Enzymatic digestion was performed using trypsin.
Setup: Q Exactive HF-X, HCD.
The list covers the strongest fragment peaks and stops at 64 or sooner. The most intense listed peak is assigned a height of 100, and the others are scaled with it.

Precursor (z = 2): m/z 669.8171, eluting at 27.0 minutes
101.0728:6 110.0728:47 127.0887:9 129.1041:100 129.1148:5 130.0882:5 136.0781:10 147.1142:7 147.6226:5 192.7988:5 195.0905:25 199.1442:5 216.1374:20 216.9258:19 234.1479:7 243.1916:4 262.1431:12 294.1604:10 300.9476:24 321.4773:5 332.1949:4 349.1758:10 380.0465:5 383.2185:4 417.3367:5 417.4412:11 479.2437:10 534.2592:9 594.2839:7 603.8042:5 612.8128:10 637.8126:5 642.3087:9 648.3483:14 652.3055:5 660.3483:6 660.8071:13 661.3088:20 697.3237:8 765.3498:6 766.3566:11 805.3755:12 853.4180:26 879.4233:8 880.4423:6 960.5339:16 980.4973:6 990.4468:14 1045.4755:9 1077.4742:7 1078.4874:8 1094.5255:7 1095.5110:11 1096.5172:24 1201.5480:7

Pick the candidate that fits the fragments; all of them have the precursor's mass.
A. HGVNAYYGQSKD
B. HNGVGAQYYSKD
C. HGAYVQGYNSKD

Candidate A: HGVNAYYGQSKD. For the b and y ions, the match counts are 11 for A, 5 for B and 6 for C.

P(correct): 0.99
Fragment ions: {"110.0728": "imm H", "195.0905": "b2", "661.3088": "precursor-NH3²⁺", "990.4468": "b9", "660.8071": "precursor-H2O²⁺", "262.1431": "y2", "805.3755": "b7", "136.0781": "imm Y", "294.1604": "b3", "479.2437": "b5", "349.1758": "y3", "642.3087": "b6", "534.2592": "y5", "1045.4755": "y9", "697.3237": "y6", "594.2839": "b11-H2O²⁺", "101.0728": "imm Q"}